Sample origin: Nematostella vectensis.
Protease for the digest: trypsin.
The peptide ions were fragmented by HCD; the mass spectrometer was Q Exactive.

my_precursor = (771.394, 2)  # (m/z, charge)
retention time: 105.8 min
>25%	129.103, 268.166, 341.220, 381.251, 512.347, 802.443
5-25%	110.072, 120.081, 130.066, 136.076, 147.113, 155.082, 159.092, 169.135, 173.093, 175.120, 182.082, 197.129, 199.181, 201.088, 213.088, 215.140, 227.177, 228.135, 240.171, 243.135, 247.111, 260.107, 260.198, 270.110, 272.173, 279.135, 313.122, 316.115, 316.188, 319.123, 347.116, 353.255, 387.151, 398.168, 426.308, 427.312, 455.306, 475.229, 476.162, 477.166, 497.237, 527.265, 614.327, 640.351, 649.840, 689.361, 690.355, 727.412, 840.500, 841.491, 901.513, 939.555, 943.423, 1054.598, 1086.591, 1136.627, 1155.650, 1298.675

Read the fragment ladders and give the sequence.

The precursor's neutral mass is 1540.773 Da, given m/z 771.394 and charge 2+.

y series, C-terminal residue first, counted from water plus a proton (19.018):
y1 175.120: +156.102 = R
y2 272.173: +97.053 = P
y ion 614.327: +342.154 = a gap, not read here
y ion 727.412: +113.085 = L/I
y ion 840.500: +113.088 = L/I
y ion 939.555: +99.055 = V
y ion 1054.598: +115.043 = D
y ion 1155.650: +101.052 = T
MH+ minus the last y ion: 386.13 = a gap, not read here

The b-ion series, read from the N-terminus, with a start of 1.007 (one proton):
b2 201.088: +200.081 = tentatively A + E, order unknown
b3 316.115: +115.027 = D
b4 387.151: +71.036 = A

What the steps support is <200.081>DATDVLL<342.154>PR; they leave the rest open. L stands for leucine or isoleucine, which have the same mass.

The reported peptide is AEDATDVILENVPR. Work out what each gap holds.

200.081 = AE (calculated 200.080)
342.154 = ENV (calculated 342.154)
The peptide's calculated mass is 1540.773 Da.

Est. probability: 90%
Assignments: 175.120 = y1 | 272.173 = y2 | 614.327 = y5 | 727.412 = y6 | 840.500 = y7 | 939.555 = y8 | 1054.598 = y9 | 1155.650 = y10 | 201.088 = b2 | 316.115 = b3 | 387.151 = b4 | 173.093 = a2